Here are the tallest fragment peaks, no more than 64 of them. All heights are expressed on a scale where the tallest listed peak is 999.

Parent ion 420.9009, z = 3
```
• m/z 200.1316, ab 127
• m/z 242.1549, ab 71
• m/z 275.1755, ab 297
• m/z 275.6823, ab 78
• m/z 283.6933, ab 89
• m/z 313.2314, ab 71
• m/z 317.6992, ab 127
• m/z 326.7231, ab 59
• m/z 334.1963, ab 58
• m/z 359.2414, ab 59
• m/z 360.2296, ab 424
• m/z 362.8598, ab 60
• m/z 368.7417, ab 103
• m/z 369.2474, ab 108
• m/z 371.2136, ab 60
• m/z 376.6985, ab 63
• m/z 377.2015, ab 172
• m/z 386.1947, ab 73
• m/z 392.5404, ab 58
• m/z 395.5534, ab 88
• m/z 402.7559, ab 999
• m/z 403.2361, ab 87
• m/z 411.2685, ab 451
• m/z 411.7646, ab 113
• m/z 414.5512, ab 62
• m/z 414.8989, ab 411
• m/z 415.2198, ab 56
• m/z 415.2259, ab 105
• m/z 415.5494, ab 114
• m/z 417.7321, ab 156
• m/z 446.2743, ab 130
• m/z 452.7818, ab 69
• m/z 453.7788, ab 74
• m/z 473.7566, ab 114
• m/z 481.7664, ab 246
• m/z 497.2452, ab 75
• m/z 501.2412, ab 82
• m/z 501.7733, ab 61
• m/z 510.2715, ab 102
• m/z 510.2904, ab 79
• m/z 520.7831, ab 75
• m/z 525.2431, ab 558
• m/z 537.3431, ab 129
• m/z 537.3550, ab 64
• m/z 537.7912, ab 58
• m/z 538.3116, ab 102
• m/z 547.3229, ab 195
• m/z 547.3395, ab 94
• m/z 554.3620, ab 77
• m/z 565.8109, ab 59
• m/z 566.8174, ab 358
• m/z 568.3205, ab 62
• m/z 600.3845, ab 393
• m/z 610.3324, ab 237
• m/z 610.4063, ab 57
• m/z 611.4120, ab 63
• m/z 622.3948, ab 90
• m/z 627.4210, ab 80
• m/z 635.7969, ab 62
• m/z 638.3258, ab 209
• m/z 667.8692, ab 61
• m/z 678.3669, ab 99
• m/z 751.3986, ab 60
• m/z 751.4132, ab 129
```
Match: QGLQRMTSARL, almost certain, 99%
Modifications: none | Calculated monoisotopic mass: 1259.6768 Da | Precursor error: +3.2 ppm | Share of listed intensity explained: 20% | Backbone bonds with an ion: 8 of 10 | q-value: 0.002 | Source protein: Serine hydrolase-like protein (Serhl, Q9EPB5)
Fragment annotation:
359.2414: y3
414.8989: precursor-H2O 3+
415.2259: precursor-NH3 3+
417.7321: y7 2+
446.2743: y4
481.7664: y8 2+
538.3116: y9 2+
547.3229: y5
566.8174: y10 2+
678.3669: y6

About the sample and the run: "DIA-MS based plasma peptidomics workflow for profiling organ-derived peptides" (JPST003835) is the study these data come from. The sample was prepared from Mus musculus. Conditions of this sample: material: liver; extract: endogenous peptide extract. Digestion enzyme: none used. Spectra were acquired on timsTOF HT.